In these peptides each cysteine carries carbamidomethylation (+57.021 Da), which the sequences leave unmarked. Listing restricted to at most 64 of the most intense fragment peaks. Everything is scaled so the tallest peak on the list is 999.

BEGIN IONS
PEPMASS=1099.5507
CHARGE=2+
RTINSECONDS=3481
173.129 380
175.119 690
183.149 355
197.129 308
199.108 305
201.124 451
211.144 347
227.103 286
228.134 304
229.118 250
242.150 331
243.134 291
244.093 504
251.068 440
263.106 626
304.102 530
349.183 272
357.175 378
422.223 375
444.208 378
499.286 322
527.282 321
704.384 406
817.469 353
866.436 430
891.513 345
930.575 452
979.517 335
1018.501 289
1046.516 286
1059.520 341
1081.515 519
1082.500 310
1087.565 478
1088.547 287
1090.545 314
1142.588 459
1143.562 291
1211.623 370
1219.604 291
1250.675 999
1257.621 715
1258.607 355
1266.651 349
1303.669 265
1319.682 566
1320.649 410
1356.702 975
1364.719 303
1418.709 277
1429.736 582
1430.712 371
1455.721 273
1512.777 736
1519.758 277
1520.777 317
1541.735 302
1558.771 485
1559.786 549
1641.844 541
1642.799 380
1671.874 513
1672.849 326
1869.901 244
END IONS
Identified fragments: y4 = 422.223; y8 = 866.436; y9 +L = 979.517; y10 +Y = 1142.588; y11 +D = 1257.621; y12 +V = 1356.702; y14 +GV = 1512.777; y15 +E = 1641.844; y17 +DL = 1869.901; b2 +SL = 201.124; b4 +QD = 444.208; b11 = 1219.604; a2 = 173.129; parent-H2O^2+ = 1090.545; int. LQD = 357.175
Match: SLQDLEGVVDYLTTEISTSK
Probability: 0.90
Runners-up: -
PTMs: none; Molecular formula: C95H156N22O37; Precursor mass error: -6.1 ppm; Share of listed intensity explained: 27%; Bond coverage: 11 of 19; Order not shown by the fragments: S1-L2, G7-V8, T13-I16, S17-K20

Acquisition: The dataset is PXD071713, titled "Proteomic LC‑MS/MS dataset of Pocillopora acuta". Source species: Pocillopora acuta. The study asks which coral proteins change at the onset of metamorphosis, from swimming planula to the metamorphosis-committed settler (stage 4). Pools of larvae from distinct brooding Pocillopora acuta parent colonies were sampled at both stages to consider maternal carry-over effects. Proteins were digested with trypsin. Fragmentation: HCD; instrument: Q Exactive HF.